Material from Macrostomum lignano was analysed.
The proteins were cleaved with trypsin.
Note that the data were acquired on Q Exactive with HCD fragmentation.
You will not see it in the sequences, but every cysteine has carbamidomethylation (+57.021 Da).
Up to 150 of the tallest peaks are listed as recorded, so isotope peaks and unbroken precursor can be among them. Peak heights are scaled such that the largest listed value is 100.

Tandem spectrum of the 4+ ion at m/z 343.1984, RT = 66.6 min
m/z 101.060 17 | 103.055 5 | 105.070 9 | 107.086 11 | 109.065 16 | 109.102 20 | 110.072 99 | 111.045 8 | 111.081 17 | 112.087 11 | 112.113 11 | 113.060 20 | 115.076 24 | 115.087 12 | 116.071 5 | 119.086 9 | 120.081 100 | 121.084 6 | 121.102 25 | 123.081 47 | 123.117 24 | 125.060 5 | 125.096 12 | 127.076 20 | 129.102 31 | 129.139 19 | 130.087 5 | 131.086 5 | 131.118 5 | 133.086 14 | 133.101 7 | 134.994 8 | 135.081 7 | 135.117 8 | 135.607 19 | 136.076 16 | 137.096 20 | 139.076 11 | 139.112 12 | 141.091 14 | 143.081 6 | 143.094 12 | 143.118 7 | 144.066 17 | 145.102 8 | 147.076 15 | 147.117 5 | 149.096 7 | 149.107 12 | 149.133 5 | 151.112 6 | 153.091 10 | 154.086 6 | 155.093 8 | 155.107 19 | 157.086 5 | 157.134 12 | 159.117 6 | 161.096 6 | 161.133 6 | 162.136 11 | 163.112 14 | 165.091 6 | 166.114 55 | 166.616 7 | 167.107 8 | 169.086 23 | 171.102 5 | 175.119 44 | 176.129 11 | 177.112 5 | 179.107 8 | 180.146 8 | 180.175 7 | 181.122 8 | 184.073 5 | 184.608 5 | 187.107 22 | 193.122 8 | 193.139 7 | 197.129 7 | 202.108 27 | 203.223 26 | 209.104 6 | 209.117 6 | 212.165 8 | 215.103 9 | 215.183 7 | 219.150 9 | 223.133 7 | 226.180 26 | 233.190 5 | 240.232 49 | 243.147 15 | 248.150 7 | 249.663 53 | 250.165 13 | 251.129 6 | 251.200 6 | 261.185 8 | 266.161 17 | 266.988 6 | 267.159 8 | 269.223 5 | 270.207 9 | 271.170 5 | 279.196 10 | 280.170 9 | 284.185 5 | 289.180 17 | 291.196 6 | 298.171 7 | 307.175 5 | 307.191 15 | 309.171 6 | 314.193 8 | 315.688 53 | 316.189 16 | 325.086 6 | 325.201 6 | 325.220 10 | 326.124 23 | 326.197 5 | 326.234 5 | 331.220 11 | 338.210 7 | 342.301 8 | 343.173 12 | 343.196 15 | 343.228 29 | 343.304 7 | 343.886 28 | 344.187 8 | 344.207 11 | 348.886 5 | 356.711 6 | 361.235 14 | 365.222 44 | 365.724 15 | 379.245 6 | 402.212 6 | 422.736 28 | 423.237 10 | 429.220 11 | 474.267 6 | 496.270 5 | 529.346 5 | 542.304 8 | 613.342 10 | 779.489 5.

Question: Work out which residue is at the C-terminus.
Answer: Arginine [R].

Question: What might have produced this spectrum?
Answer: HKLFDVALDRR, probability 99%

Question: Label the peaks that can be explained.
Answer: 110.072 imm(H), 112.087 imm(R-NH3), 120.081 imm(F), 121.084 imm(F) isotope, 166.114 y2++, 166.616 y2++ isotope, 175.119 y1, 181.122 b3-H2O++, 248.150 b2-H2O, 266.161 b2, 280.170 y4++, 307.175 y5-NH3++, 314.193 y2-NH3, 315.688 y5++, 316.189 y5++ isotope, 331.220 y2, 343.196 p++++, 356.711 y6-NH3++, 361.235 b3-H2O, 365.222 y6++, 365.724 y6++ isotope, 379.245 b3, 422.736 y7++, 423.237 y7++ isotope, 429.220 y3-NH3, 496.270 y8++, 542.304 y4-NH3, 613.342 y5-NH3

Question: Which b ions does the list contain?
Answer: b2 and b3.

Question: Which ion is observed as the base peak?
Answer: At m/z 120.081 the ion is imm(F), which denotes the immonium ion of phenylalanine.

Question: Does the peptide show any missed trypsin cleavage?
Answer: The count is 2, after K2 and R10.